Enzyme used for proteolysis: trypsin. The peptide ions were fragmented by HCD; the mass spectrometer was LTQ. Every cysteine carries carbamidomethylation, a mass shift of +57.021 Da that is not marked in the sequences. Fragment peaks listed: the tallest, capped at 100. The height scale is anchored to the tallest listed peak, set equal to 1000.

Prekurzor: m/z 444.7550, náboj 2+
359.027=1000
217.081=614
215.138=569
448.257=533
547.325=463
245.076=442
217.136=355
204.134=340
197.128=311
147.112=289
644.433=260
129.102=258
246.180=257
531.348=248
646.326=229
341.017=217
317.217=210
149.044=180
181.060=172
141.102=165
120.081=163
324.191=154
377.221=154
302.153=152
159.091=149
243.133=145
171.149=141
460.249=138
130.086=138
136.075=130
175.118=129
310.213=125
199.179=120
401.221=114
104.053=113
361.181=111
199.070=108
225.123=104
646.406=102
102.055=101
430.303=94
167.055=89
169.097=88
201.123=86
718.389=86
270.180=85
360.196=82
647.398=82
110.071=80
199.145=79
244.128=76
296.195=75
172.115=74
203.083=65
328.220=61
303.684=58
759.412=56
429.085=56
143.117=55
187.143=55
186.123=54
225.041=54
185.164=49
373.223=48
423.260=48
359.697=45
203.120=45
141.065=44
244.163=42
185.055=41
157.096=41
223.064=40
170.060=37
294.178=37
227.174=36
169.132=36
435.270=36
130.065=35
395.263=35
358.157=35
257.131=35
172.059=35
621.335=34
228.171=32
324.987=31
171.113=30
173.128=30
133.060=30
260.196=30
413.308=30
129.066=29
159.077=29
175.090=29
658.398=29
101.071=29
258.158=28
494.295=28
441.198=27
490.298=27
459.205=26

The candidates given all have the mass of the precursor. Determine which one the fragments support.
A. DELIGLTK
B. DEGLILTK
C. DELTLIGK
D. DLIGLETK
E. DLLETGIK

DELTLIGK, listed as C. Matched ions (b and y): 5 for A, 3 for B, 9 for C, 1 for D and 3 for E.

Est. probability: 99%
Matched peaks: [(147.112, "y1"), (204.134, "y2"), (317.217, "y3"), (430.303, "y4"), (531.348, "y5"), (644.433, "y6"), (245.076, "b2"), (358.157, "b3"), (459.205, "b4"), (129.102, "y1-H2O"), (130.086, "y1-NH3"), (186.123, "y2-H2O"), (441.198, "b4-H2O"), (217.081, "a2"), (310.213, "LTL-H2O internal"), (328.220, "LTL internal"), (102.055, "E immonium")]